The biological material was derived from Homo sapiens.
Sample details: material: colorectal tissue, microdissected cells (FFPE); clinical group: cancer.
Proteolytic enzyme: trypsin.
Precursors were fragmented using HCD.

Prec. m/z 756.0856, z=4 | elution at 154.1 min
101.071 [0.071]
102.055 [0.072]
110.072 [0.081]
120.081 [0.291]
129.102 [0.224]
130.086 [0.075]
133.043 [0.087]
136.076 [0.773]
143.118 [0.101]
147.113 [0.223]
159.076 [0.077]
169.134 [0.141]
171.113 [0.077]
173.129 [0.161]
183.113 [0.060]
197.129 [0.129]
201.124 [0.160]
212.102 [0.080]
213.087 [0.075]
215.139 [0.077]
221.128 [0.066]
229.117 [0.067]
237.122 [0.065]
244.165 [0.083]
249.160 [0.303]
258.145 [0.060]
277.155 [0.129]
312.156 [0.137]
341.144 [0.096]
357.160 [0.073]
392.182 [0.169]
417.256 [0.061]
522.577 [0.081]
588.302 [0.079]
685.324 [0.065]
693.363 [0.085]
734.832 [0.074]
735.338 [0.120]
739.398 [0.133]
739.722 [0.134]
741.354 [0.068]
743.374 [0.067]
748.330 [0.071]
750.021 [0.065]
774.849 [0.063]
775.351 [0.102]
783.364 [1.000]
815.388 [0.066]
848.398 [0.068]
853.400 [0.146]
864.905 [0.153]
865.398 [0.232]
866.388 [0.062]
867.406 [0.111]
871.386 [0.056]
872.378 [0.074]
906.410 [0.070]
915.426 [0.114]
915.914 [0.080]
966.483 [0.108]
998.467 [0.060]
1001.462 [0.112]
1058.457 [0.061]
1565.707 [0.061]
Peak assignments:
147.113: y1
417.256: y3
693.363: y5
853.400: y6
966.483: y7
734.832: y11^2+
1565.707: y12
783.364: y12^2+
522.577: y12^3+
864.905: y13^2+
915.426: y14^2+
1058.457: y17^2+
277.155: b2
392.182: b3
588.302: b5
748.330: b6
906.410: b8
129.102: y1-18
130.086: y1-17
774.849: y12-17^2+
249.160: a2
159.076: internal-GT
169.134: internal-PV-28
197.129: internal-PV
212.102: internal-PN
213.087: internal-DP
312.156: internal-DPV
341.144: internal-PNE
357.160: internal-PVC[+57.0215]
102.055: imm(E)
120.081: imm(F)
133.043: imm(C(cam))
136.076: imm(Y)
735.338: y11^2+ iso1
775.351: y12-17^2+ iso1
Best hit: IYDPVC[+57.0215]GTDGNTYPNEC[+57.0215]VLC[+57.0215]FENRK, confident, 99%
Modified residues: carbamidomethylation on C6, carbamidomethylation on C17 and carbamidomethylation on C20 | Theoretical neutral mass: 3020.3103 Da | Mass error: +1.0 ppm | Share of listed intensity explained: 68% | Protein: Serine protease inhibitor Kazal-type 1 (SPINK1, P00995) | Position in protein: 42-66 | Precursor neutral mass: 3020.313 Da | Residues the ladder does not order: I1-Y2, P4-V5, G7-T8, D9-N11, N15-V18, F21-E22, N23-R24